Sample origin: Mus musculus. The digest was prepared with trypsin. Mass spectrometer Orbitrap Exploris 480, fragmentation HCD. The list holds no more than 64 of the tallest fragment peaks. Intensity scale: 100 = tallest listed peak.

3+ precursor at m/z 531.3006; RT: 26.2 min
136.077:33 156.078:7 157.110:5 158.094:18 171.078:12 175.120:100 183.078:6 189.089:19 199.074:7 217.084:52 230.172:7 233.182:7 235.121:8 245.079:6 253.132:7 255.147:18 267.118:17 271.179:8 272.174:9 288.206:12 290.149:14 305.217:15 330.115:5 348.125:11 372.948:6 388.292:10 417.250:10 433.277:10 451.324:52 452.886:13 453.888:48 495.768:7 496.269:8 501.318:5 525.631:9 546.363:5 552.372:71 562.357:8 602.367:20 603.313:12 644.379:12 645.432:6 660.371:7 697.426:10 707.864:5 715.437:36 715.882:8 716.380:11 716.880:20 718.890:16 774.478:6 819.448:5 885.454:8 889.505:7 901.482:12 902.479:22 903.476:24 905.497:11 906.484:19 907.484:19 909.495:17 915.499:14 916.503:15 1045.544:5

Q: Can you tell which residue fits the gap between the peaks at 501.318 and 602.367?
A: The two peaks differ by 101.049; this matches threonine (T), residue mass 101.048.

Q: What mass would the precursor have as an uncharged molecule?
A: 1590.880 Da, the result of (m/z minus 1.00728) times 3.

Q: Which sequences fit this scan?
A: [TMTpro]-SREPTDTNVLR (high)

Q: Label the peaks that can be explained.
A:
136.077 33 none
156.078 7 none
157.110 5 y1-H2O
158.094 18 y1-NH3
171.078 12 none
175.120 100 y1
183.078 6 none
189.089 19 none
199.074 7 none
217.084 52 none
230.172 7 none
233.182 7 none
235.121 8 none
245.079 6 none
253.132 7 none
255.147 18 none
267.118 17 none
271.179 8 y2-NH3
272.174 9 none
288.206 12 y2
290.149 14 none
305.217 15 intact tag
330.115 5 none
348.125 11 none
372.948 6 none
388.292 10 none
417.250 10 none
433.277 10 none
451.324 52 none
452.886 13 none
453.888 48 none
495.768 7 b6^2
496.269 8 none
501.318 5 y4
525.631 9 none
546.363 5 none
552.372 71 none
562.357 8 none
602.367 20 y5
603.313 12 b8^2
644.379 12 none
645.432 6 none
660.371 7 b3-NH3
697.426 10 none
707.864 5 none
715.437 36 none
715.882 8 none
716.380 11 none
716.880 20 none
718.890 16 none
774.478 6 none
819.448 5 none
885.454 8 none
889.505 7 none
901.482 12 none
902.479 22 none
903.476 24 none
905.497 11 none
906.484 19 none
907.484 19 none
909.495 17 none
915.499 14 y8
916.503 15 y8 M+1
1045.544 5 none

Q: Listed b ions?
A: b6 and b8.